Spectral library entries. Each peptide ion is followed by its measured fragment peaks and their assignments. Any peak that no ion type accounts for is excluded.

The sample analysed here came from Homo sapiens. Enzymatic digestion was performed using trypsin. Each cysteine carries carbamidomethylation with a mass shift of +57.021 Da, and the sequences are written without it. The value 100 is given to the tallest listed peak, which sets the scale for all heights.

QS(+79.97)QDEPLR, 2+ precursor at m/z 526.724
385.2520:100 = y3+
514.2997:25 = y4+
517.7158:45 = parent-H2O++
611.3120:25 = y5-H2O+
629.3220:42 = y5+
650.1868:15 = b5-H2O+
757.3823:15 = y6+
826.4062:56 = y7-H3PO4+
Certainty: 0.99